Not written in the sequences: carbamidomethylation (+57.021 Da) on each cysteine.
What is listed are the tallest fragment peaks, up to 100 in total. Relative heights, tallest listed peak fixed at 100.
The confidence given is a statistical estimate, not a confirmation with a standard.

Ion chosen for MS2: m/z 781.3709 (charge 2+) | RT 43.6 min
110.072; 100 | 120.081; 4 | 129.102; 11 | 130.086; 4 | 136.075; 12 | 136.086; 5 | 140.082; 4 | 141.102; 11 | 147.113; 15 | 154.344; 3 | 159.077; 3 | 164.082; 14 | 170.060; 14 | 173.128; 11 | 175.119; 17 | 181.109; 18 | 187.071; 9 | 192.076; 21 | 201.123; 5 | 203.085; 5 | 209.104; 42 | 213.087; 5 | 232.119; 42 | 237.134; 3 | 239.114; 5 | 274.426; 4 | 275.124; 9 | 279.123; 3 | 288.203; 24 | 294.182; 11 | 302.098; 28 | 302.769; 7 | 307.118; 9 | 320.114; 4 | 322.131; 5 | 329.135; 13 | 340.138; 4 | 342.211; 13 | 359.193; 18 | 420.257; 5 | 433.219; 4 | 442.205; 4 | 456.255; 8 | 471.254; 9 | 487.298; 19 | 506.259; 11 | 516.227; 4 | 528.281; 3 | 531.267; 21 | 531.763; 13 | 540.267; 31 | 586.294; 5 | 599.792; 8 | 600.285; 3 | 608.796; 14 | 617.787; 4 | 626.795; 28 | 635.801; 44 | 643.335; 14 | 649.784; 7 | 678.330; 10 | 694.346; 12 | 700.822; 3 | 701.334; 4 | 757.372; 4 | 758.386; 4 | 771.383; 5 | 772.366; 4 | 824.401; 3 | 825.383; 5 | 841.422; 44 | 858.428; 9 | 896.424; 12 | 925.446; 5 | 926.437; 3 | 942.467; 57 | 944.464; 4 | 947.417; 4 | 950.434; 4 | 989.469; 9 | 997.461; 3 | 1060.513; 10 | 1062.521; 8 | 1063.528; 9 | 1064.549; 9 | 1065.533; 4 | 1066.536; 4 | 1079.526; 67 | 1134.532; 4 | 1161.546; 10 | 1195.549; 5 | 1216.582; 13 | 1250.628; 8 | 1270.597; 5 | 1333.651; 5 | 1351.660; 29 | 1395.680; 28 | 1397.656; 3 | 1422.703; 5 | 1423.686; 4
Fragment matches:
302.098,b3
147.113,y1
643.335,y6
129.102,y1-H2O
1060.513,y10
1161.546,y11
989.469,y9
187.071,b2
858.428,y8
201.123,y2-NH3
130.086,y1-NH3
528.281,y5-H2O
159.077,a2
Sequence: DADVTAMTNPEQAAK [0.90]
Modifications: none
Calculated monoisotopic mass: 1560.7090 Da
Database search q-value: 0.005
Protein: Muscle-specific protein 300 kDa (Msp300, M9MRD1)
Taxon: Drosophila melanogaster
Residues whose order the peaks leave open: D1-A2, T8-N9, P10-A14

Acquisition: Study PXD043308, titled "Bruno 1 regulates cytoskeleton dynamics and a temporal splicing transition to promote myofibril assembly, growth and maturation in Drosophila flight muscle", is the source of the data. Source species: Drosophila melanogaster. Sample details: material: flight muscle. The peptides result from digestion with trypsin. The instrument was Q Exactive HF, and the fragmentation method was HCD.